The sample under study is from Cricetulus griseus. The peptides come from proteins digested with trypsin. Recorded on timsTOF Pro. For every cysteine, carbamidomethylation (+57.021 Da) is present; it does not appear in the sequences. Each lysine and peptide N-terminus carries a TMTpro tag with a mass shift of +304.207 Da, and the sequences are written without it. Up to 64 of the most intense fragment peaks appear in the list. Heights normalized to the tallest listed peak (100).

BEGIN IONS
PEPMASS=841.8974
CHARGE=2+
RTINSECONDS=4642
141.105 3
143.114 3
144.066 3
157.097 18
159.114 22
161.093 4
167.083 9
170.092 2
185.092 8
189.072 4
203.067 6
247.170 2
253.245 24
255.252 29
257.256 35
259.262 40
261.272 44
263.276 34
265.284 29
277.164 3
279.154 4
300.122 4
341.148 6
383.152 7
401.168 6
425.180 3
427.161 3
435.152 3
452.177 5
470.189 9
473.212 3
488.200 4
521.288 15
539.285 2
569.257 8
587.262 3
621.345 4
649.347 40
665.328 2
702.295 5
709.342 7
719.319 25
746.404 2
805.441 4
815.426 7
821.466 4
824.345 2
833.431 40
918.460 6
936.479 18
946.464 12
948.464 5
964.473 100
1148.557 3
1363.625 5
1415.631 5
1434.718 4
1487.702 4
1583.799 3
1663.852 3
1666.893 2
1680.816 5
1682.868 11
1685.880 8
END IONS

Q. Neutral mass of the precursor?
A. 1681.780 Da, found by subtracting 1.00728 from the m/z and multiplying the difference by 2.

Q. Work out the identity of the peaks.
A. {"719.319": "y7", "521.288": "b2", "649.347": "b3", "746.404": "b4", "833.431": "b5", "964.473": "b6", "1148.557": "b8", "702.295": "y7-NH3", "815.426": "b5-H2O", "946.464": "b6-H2O", "805.441": "a5", "936.479": "a6", "341.148": "internal DQP", "401.168": "internal PSDT", "488.200": "internal PSDTS"}

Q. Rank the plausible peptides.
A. TDQPSMPSDTSVN - 99%

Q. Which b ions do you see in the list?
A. b2, b3, b4, b5, b6 and b8.

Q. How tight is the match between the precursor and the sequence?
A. The m/z calculates to 841.8968, so the error is +0.8 ppm.